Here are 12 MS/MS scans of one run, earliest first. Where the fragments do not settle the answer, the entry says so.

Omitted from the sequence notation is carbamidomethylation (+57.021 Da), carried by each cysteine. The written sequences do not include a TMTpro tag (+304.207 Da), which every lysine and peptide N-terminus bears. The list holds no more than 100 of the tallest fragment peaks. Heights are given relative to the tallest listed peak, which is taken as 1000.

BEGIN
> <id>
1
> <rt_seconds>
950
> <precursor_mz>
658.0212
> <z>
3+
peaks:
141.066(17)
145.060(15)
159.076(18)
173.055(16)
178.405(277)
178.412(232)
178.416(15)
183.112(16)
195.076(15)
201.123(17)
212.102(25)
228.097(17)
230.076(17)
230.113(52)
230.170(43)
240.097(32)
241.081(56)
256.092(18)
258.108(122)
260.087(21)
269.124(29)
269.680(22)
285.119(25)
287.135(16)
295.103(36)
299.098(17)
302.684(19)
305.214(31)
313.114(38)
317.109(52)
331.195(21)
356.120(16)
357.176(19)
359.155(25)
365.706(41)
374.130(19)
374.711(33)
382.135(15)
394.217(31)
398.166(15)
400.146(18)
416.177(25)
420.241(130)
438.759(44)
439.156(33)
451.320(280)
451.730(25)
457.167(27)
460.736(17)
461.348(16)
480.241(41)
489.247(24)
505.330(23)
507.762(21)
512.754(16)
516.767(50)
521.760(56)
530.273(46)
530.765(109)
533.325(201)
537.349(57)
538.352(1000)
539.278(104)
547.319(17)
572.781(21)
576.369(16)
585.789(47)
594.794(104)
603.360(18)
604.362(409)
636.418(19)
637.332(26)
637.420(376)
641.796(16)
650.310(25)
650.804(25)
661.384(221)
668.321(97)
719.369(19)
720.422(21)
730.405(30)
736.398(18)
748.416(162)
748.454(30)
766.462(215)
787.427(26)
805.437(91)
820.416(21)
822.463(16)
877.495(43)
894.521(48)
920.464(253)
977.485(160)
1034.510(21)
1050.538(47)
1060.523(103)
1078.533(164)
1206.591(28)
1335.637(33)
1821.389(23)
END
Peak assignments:
ion	m/z
y_1 +K	451.320
y_2 +S	538.352
y_2++	269.680
y_3 +V	637.420
y_4 +E	766.462
y_5 +Q	894.521
b_1 +D	420.241
b_2 +I	533.325
b_3 +A	604.362
b_4 +G	661.384
b_5 +S	748.416
b_6 +G	805.437
b_7 +D	920.464
b_8 +G	977.485
b_9 +T	1078.533
b_10 +Q	1206.591
b_11 +E	1335.637
y_4-H2O	748.454
y_5-NH3	877.495
y_5-H2O++	438.759
b_5-H2O	730.405
b_6-H2O	787.427
b_9-H2O	1060.523
a_2	505.330
a_3	576.369
a_5	720.422
a_9	1050.538
int GT-H2O	141.066
int GS	145.060
int GT	159.076
int GD	173.055
int TQ-H2O	212.102
int GDG	230.076
int TQ	230.113
int QE-H2O	240.097
int QE	258.108
int SGD	260.087
int GTQ-H2O	269.124
int GTQ	287.135
int GSGD	317.109
int QEV	357.176
int TQE	359.155
int GTQE	416.177
intact tag	305.214
Call: DIAGSGDGTQEVSK, confident
PTMs: only the fixed ones | Bonds covered: 13 of 13 | Organism: Homo sapiens

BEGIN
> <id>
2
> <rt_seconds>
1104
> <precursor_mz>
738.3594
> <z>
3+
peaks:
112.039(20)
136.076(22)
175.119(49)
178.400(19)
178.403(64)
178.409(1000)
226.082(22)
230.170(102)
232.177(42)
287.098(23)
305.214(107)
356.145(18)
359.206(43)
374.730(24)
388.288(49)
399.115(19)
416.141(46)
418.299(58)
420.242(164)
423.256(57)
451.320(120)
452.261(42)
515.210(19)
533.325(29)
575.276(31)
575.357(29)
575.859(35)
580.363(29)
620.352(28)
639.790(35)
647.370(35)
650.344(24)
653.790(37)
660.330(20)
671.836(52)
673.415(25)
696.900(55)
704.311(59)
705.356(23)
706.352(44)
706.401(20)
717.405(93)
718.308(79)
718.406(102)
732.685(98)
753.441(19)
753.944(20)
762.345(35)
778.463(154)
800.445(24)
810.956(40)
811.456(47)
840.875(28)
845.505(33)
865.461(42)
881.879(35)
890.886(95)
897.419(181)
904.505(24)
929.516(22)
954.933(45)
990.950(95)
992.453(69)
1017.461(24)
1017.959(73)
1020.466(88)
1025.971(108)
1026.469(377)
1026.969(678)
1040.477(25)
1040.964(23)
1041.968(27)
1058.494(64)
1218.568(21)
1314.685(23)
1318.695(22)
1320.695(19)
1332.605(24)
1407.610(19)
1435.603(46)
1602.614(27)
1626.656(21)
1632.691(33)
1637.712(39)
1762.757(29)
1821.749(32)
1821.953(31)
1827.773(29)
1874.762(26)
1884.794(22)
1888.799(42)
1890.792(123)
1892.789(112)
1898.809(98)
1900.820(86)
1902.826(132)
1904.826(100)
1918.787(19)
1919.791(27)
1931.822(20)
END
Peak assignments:
ion	m/z
y_1 +K	451.320
y_2 +E	580.363
y_4 +PT	778.463
y_7 +CE[Cation:Na]E	1218.568
y_8 +N	1332.605
y_11++ +NAY	840.875
y_12++ +I	897.419
b_1 +D	420.242
b_2 +I	533.325
b_3 +N	647.370
b_4 +A	718.406
b_9	1435.603
b_12 +PTE	1762.757
a_9	1407.610
p-NH3+++	732.685
imm Y	136.076
intact tag	305.214
Call: DINAYNCEEPTEK and a sodium ion in place of a proton (+21.982 Da), position not fixed by the fragments, probable
Organism: Homo sapiens

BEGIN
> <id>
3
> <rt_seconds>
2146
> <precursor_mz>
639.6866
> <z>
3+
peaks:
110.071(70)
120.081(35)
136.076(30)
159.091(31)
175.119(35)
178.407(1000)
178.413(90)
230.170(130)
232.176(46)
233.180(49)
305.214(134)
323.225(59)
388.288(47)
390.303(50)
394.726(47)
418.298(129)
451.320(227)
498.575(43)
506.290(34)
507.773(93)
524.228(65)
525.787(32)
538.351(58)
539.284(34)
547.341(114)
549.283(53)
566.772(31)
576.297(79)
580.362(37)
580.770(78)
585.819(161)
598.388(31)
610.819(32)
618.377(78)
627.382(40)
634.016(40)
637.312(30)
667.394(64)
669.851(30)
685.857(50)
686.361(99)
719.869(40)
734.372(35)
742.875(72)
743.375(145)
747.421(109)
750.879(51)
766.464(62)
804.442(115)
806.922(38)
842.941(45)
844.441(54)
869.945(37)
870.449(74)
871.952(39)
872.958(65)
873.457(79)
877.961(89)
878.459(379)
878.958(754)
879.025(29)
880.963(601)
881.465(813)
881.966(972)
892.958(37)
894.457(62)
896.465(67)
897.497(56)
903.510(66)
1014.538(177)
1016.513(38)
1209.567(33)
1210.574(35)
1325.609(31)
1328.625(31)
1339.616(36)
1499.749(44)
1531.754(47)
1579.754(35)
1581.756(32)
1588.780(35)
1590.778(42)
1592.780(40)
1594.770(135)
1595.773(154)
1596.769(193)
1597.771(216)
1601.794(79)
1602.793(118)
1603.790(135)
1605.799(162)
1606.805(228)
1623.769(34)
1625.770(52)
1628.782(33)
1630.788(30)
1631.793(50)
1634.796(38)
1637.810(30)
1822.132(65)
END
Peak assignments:
ion	m/z
y_1 +K	451.320
y_2 +E	580.362
y_3 +S	667.394
y_4 +V	766.464
y_6 +PE[Cation:Na]	1014.538
y_6++	507.773
y_8++ +GV	585.819
y_10++ +AE	685.857
y_11 +E	1499.749
b_1 +L	418.298
b_2 +E	547.341
b_3 +A	618.377
b_4 +E	747.421
b_5 +G	804.442
b_6 +V	903.510
a_1	390.303
p-NH3+++	634.016
intact tag	305.214
Call: LEAEGVPEVSEK with a sodium ion in place of a proton (+21.982 Da); the site is not settled, possible

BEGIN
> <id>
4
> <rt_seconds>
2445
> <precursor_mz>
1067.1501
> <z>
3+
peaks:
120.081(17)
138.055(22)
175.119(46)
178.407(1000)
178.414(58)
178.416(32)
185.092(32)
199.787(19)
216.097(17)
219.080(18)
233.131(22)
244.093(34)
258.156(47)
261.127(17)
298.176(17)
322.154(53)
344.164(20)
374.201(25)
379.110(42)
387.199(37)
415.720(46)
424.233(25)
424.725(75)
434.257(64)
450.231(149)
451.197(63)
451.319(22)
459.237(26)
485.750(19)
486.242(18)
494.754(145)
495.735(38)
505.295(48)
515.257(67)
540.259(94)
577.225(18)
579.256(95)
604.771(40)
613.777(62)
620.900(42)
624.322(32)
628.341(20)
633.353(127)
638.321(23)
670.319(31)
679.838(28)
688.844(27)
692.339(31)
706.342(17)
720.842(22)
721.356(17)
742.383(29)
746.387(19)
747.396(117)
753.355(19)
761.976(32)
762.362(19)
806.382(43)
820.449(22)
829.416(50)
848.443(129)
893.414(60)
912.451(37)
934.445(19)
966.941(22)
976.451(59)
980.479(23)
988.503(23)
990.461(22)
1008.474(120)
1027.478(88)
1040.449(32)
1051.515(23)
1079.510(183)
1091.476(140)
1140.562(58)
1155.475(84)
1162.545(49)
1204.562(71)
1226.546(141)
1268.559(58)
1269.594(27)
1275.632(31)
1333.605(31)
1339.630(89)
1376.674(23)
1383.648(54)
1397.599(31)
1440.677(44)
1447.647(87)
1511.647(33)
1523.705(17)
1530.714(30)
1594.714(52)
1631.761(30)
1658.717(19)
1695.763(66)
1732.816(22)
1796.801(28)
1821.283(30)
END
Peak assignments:
ion	m/z
y_1 +R	175.119
y_8	1040.449
y_9 +D	1155.475
y_10 +I	1268.559
y_11 +E	1397.599
y_12 +N	1511.647
y_13 +F	1658.717
b_1 +E	434.257
b_2 +A	505.295
b_3 +Q	633.353
b_4 +N	747.396
b_5 +T	848.443
b_6 +C	1008.474
b_7 +A	1079.510
b_8 +M[Oxidation]	1226.546
b_9 +L	1339.630
b_10 +T	1440.677
b_6-H2O	990.461
b_8-CH4SO	1162.545
b_9-CH4SO	1275.632
b_10-CH4SO	1376.674
b_11-H2O	1523.705
a_5	820.449
a_6	980.479
a_7	1051.515
int CAM[Oxidation]	379.110
imm F	120.081
Call: EAQNTCAM[Oxidation]LTTFNEIDM[Dioxidation]SNIQEMR, likely; or EAQNTCAM[Oxidation]LTTFNEIDMSNIQEM[Dioxidation]R, unlikely
Organism: Homo sapiens

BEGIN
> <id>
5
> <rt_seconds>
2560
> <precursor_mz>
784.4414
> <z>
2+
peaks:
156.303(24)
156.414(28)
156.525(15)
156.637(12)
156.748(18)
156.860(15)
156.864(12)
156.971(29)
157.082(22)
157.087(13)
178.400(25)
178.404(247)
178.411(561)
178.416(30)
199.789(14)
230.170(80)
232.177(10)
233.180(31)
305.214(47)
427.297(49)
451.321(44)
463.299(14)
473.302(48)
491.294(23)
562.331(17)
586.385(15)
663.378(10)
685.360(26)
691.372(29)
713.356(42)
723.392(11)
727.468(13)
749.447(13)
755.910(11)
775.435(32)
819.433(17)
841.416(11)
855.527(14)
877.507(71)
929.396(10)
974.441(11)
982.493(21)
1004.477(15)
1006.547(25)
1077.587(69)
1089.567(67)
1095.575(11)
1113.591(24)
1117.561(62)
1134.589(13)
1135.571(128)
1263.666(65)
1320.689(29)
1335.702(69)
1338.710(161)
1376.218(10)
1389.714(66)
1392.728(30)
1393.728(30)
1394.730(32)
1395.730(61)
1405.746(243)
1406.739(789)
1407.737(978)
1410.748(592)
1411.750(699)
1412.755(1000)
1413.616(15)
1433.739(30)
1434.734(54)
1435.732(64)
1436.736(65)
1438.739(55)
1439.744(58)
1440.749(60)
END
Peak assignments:
ion	m/z
y_1 +K	451.321
y_3 +YL	727.468
y_4 +Q	855.527
y_5 +E[Cation:Na]	1006.547
y_6 +A	1077.587
b_1 +W	491.294
b_2 +A	562.331
b_3 +E[Cation:Na]	713.356
b_4 +Q	841.416
b_5 +Y	1004.477
b_6 +L	1117.561
a_1	463.299
a_3	685.360
a_6	1089.567
p-H2O++	775.435
intact tag	305.214
Call: WAEQYLK, carrying a sodium ion in place of a proton (+21.982 Da) at an undetermined site, possible

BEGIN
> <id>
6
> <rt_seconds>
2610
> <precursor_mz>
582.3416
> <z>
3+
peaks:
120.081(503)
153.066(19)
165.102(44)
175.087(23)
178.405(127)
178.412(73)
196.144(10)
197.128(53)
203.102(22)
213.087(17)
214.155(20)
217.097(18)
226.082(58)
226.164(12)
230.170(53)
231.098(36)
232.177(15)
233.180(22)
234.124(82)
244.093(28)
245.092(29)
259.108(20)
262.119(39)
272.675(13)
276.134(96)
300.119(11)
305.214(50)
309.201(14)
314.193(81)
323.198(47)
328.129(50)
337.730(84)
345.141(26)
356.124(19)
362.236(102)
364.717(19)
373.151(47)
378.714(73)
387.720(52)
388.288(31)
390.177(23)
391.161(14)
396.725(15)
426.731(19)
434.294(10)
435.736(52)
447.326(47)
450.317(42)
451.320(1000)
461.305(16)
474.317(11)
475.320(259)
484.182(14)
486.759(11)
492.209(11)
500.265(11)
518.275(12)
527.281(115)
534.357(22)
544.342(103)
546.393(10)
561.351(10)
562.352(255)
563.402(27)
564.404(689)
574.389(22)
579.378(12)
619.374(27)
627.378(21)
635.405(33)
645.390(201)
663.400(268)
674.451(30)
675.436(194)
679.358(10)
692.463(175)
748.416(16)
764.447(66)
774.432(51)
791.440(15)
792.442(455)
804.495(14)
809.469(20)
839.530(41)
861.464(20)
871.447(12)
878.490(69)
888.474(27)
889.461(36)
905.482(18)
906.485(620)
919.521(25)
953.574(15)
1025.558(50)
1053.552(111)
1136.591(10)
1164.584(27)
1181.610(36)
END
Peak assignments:
ion	m/z
y_1 +K	451.320
y_1++	226.164
y_2 +I	564.404
y_3 +Q	692.463
y_4 +F	839.530
y_5 +N	953.574
b_1 +G	362.236
b_2 +L	475.320
b_3 +S	562.352
b_4 +T	663.400
b_5 +E	792.442
b_6 +N	906.485
b_7 +F	1053.552
b_8 +Q	1181.610
y_1-NH3	434.294
y_2-H2O	546.393
y_3-H2O	674.451
y_3-NH3	675.436
b_3-H2O	544.342
b_4-H2O	645.390
b_5-H2O	774.432
b_6-H2O	888.474
b_6-NH3	889.461
b_8-NH3	1164.584
a_2	447.326
a_3	534.357
a_4	635.405
a_5	764.447
a_6	878.490
a_7	1025.558
int TE-CO	203.102
int TE-H2O	213.087
int EN-H2O	226.082
int TE	231.098
int NF-CO	234.124
int EN	244.093
int NF	262.119
int FQ	276.134
int TEN	345.141
int ENF-H2O	373.151
int NFQ	390.177
int ENF	391.161
int TENF	492.209
imm F	120.081
intact tag	305.214
Call: GLSTENFQIK, confident
PTMs: only the fixed ones | Bonds covered: 9 of 9 | Organism: Homo sapiens

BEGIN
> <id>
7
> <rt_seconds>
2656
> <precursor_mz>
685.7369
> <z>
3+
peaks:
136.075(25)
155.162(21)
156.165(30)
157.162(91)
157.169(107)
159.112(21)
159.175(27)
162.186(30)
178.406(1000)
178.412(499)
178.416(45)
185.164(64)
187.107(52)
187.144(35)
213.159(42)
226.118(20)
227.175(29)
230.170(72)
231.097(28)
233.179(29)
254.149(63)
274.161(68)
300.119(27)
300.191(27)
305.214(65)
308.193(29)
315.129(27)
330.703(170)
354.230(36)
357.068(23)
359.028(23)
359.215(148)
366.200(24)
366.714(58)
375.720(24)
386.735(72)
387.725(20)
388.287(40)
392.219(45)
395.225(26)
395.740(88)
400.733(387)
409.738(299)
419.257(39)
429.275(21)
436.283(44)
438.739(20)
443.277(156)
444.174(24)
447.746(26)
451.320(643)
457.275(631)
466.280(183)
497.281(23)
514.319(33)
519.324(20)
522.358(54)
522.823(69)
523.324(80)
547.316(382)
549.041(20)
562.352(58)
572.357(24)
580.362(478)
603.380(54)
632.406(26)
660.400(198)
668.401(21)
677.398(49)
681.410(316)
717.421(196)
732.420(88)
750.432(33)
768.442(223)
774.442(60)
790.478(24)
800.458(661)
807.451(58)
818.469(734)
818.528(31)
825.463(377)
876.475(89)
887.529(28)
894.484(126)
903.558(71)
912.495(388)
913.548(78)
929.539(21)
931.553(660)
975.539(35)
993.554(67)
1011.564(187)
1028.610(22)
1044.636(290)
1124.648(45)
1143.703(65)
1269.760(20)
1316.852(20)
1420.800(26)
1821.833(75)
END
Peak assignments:
ion	m/z
y_1 +K	451.320
y_2 +E	580.362
y_3 +T	681.410
y_4 +S	768.442
y_5 +G	825.463
y_6 +S	912.495
y_7 +V	1011.564
y_8 +I	1124.648
b_1 +N	419.257
b_2 +Q	547.316
b_3 +L	660.400
b_4 +G	717.421
b_5 +T	818.469
b_6 +I	931.553
b_7 +I	1044.636
b_8 +V	1143.703
y_2-H2O	562.352
y_4-H2O	750.432
y_4-H2O++	375.720
y_5-H2O	807.451
y_6-H2O	894.484
y_6-H2O++	447.746
y_7-H2O	993.554
y_7-H2O++	497.281
b_5-H2O	800.458
b_6-H2O	913.548
a_2	519.324
a_3	632.406
a_5	790.478
a_6	903.558
int VS-CO	159.112
int IV-CO	185.164
int VS	187.107
int IV	213.159
int II	227.175
int TE	231.097
int IVS	300.191
intact tag	305.214
Call: NQLGTIIVSGSTEK, confident
PTMs: only the fixed ones | Bonds covered: 13 of 13 | Organism: Homo sapiens

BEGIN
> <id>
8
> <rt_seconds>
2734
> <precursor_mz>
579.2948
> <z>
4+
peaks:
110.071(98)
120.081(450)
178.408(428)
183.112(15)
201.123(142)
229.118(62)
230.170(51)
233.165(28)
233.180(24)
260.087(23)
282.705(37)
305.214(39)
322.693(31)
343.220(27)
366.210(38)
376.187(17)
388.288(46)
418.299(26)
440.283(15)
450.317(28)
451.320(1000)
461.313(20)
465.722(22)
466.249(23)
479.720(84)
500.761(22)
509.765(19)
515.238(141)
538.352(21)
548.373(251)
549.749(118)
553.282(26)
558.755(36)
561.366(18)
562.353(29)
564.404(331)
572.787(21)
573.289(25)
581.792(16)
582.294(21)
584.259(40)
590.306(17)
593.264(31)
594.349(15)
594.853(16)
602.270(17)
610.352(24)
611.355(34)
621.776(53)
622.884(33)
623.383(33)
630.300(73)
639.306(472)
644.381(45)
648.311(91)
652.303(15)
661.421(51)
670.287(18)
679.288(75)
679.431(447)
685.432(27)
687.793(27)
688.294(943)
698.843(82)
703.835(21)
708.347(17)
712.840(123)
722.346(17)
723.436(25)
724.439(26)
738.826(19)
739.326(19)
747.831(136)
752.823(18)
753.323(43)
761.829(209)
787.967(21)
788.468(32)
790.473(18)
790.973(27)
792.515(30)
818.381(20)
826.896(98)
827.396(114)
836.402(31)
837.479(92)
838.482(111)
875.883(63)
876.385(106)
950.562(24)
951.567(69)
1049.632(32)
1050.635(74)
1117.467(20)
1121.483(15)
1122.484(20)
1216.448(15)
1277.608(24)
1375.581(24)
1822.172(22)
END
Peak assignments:
ion	m/z
y_1 +K	451.320
y_2 +L	564.404
y_2++	282.705
y_3 +D	679.431
y_4 +L	792.515
b_1 +R	461.313
b_5++	479.720
b_6++ +A	515.238
b_7++ +S	558.755
b_8++ +S	602.270
b_10 +GD	1375.581
b_10++	688.294
b_11++ +F	761.829
b_13++ +LD	875.883
y_3-H2O	661.421
b_3-H3PO4	644.381
b_3-H3PO4++	322.693
b_4-H3PO4++	366.210
b_6-H3PO4++	466.249
b_7-H3PO4++	509.765
b_7-H2O++	549.749
b_8-H3PO4++	553.282
b_8-H2O++	593.264
b_9-H3PO4++	581.792
b_9-H2O++	621.776
b_10-H3PO4	1277.608
b_10-H3PO4++	639.306
b_10-H2O++	679.288
b_11-H3PO4++	712.840
b_11-H2O++	752.823
b_11-NH3++	753.323
b_13-H3PO4++	826.896
int LD-CO	201.123
int LD	229.118
int SGD	260.087
int DFL	376.187
imm F	120.081
intact tag	305.214
b_9-H3PO4++ M+1	582.294
b_13-H3PO4++ M+1	827.396
b_13++ M+1	876.385
Call: RNS[Phospho]SEASSGDFLDLK, probable
PTMs: phosphorylation on S3 | Bonds covered: 10 of 14 | Organism: Homo sapiens

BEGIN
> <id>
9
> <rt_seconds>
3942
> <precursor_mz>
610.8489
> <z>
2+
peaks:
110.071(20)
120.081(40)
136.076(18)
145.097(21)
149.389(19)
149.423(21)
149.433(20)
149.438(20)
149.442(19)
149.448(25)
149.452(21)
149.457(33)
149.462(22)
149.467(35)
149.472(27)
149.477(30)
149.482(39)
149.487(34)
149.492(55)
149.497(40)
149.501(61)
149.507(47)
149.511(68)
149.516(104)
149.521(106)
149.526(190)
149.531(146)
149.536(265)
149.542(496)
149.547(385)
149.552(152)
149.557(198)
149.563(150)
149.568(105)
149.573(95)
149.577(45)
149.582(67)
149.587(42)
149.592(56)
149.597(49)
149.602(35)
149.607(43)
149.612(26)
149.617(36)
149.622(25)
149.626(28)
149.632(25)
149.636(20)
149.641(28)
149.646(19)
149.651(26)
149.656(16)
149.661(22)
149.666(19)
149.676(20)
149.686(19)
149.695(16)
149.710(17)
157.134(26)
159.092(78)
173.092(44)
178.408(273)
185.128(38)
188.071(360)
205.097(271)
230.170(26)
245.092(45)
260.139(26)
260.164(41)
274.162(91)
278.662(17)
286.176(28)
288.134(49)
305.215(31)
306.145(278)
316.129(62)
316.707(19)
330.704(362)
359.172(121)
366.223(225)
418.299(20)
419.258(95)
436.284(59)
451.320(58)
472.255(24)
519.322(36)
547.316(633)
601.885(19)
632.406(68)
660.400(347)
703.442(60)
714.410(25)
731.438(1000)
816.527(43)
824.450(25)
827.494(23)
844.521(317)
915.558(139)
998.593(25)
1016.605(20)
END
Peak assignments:
ion	m/z
y_1 +W	205.097
y_2 +T	306.145
b_1 +N	419.258
b_2 +Q	547.316
b_3 +L	660.400
b_4 +A	731.438
b_5 +L	844.521
b_6 +A	915.558
b_7 +T	1016.605
y_2-H2O	288.134
y_3-H2O	359.172
y_4-H2O	472.255
b_4-NH3	714.410
b_5-NH3	827.494
b_7-H2O	998.593
a_2	519.322
a_3	632.406
a_4	703.442
a_5	816.527
int LAT	286.176
imm W	159.092
intact tag	305.215
Call: NQLALATW, confident
PTMs: only the fixed ones | Bonds covered: 7 of 7 | Organism: Homo sapiens

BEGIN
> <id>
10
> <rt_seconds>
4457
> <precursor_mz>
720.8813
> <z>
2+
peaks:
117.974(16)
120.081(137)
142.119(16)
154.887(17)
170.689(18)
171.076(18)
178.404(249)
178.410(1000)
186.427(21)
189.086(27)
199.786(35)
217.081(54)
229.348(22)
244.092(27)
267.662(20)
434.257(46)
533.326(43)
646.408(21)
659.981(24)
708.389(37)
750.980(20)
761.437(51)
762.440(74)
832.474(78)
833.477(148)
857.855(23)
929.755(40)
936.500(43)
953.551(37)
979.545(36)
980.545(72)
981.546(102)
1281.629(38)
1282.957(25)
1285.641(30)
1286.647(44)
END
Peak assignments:
ion	m/z
b_1 +E	434.257
b_2 +V	533.326
b_3 +I	646.408
b_4 +D	761.437
b_5 +A	832.474
b_6 +F	979.545
y_2-H2O	244.092
imm F	120.081
Call: EVIDAFISEN, probable
PTMs: only the fixed ones | Bonds covered: 6 of 9 | Organism: Homo sapiens

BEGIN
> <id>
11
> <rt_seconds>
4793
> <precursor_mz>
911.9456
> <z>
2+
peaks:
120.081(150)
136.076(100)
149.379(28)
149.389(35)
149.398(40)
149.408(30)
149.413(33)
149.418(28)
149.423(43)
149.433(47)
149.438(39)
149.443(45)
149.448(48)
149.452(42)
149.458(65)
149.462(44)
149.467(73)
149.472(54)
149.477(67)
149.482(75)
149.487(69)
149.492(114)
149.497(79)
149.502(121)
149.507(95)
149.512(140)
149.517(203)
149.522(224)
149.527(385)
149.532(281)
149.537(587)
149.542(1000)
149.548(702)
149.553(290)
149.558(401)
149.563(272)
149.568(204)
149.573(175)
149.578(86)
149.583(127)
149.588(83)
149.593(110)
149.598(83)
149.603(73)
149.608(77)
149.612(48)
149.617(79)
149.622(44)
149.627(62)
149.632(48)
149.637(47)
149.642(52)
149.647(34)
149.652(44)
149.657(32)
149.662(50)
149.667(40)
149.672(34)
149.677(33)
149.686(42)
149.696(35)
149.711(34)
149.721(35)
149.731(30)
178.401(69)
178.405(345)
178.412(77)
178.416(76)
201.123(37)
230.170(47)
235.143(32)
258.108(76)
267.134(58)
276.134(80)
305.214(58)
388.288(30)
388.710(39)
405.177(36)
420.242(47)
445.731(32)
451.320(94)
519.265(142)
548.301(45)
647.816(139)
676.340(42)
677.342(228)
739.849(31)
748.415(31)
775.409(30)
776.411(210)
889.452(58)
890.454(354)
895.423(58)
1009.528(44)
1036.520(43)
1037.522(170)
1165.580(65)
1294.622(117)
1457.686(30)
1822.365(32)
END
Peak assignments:
ion	m/z
y_2 +TF	267.134
b_1 +D	420.242
b_2 +Q	548.301
b_3 +E	677.342
b_4 +V	776.411
b_5 +N	890.454
b_6 +F	1037.522
b_7 +Q	1165.580
b_8 +E	1294.622
b_9 +Y	1457.686
a_4	748.415
a_6	1009.528
imm F	120.081
imm Y	136.076
intact tag	305.214
Call: DQEVNFQEYVTF, probable
PTMs: only the fixed ones | Bonds covered: 10 of 11 | Organism: Homo sapiens

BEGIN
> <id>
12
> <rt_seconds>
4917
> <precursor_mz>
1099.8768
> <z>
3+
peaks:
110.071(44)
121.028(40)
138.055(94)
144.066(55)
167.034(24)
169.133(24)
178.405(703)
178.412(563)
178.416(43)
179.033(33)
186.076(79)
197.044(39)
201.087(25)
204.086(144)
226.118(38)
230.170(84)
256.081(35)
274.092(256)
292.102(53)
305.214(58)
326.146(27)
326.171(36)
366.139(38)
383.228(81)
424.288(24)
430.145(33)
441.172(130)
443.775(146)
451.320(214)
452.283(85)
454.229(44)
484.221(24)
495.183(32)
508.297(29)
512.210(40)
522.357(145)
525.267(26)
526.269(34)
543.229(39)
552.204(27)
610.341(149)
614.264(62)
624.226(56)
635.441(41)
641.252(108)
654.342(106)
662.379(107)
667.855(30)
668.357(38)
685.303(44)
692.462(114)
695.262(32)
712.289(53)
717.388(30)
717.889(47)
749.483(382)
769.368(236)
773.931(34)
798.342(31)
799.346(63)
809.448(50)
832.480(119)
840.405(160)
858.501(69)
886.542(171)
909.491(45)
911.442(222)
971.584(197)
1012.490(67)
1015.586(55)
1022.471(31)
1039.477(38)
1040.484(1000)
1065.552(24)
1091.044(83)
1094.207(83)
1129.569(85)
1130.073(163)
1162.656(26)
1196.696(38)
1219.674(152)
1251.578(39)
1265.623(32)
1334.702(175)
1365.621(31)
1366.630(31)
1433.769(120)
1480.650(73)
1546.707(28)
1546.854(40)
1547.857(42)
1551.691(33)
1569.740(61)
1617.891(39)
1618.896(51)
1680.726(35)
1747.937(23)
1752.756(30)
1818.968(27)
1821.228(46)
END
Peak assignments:
ion	m/z
y_1 +K	451.320
y_2 +A	522.357
y_3 +L	635.441
y_4 +G	692.462
y_5 +G	749.483
y_6 +H	886.542
y_6++	443.775
y_7 +E	1015.586
y_7++	508.297
y_8 +F	1162.656
y_9 +G	1219.674
y_9++	610.341
y_10 +N[Deamidated]	1334.702
y_10++	667.855
y_11 +V	1433.769
y_11++	717.388
y_12 +L	1546.854
y_12++	773.931
y_13 +A	1617.891
y_13++	809.448
y_15++ +AE	909.491
y_19++	1129.569
b_1 +F	452.283
b_3 +SD	654.342
b_4 +D	769.368
b_5 +A	840.405
b_6 +A	911.442
b_7 +E	1040.484
b_9 +PN	1251.578
b_10 +N	1365.621
b_11 +D	1480.650
b_12 +A	1551.691
b_13 +E	1680.726
b_7-H2O	1022.471
a_1	424.288
a_7	1012.490
p-NH3+++	1094.207
int AE	201.087
int PNN	326.146
int PNND	441.172
int PNNDA	512.210
int PNNDAE	641.252
imm H	110.071
intact tag	305.214
y_10++ M+1	668.357
y_11++ M+1	717.889
y_19++ M+1	1130.073
b_10 M+1	1366.630
y_12 M+1	1547.857
y_13 M+1	1618.896
Call: FSDDAAEPNNDAEALVN[Deamidated]GFEHGGLAK, confident
PTMs: deamidation on N17 | Bonds covered: 23 of 25 | Organism: Homo sapiens

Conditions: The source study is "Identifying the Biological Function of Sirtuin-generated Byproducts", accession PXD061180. The biological material was derived from Homo sapiens. HCT116 NP-40 lysates treated 30 min with 1 mM metabolite or water, heated 48-58 °C, soluble fraction pooled, SP3 trypsin/LysC digestion, TMTpro labelling, basic RP fractionation (12 fractions), nanoLC-MS/MS on Orbitrap Fusion Lumos, HCD MS2. Experimental condition: strain: HCT116; material: cell lysate; extract: soluble fraction after 48-58 °C heat gradient; multiplexed treatments: water control, O-acetyl-ADP-ribose, ADP-ribose, nicotinamide, NAD, AMP (1 mM each). enzyme=trypsin. Mass spectrometer Orbitrap Fusion Lumos, fragmentation HCD.